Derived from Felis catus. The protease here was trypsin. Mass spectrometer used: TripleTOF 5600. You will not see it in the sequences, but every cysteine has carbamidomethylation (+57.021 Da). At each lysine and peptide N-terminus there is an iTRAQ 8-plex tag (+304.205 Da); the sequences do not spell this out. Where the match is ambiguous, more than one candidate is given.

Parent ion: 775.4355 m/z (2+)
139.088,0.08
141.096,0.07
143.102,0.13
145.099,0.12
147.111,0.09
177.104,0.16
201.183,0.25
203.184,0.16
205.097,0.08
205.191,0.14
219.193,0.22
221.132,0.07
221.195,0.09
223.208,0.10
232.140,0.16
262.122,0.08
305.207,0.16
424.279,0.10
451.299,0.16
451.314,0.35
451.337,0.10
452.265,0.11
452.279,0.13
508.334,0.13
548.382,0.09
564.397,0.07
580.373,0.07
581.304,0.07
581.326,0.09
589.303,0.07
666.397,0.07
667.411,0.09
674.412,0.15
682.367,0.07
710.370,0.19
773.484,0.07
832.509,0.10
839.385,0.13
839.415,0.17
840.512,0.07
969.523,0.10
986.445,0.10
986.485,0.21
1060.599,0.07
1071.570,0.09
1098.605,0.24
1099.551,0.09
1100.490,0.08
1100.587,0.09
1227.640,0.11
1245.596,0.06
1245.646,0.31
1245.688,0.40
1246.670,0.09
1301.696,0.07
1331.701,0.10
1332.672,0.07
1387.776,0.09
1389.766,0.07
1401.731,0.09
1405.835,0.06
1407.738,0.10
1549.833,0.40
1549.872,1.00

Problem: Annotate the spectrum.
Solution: 451.314 -> y1; 564.397 -> y2; 840.512 -> y4; 1098.605 -> y6; 452.279 -> b1; 581.326 -> b2; 710.370 -> b3; 839.415 -> b4; 986.485 -> b5; 1099.551 -> b6; 424.279 -> a1; 682.367 -> a3; 1071.570 -> a6; 1549.872 -> parent

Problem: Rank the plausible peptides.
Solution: FEEEFIK
Match confidence: 0.99

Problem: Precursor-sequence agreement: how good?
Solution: With a calculated m/z of 775.4397, the error comes to -5.5 ppm.

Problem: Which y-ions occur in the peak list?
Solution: y1, y2, y4 and y6.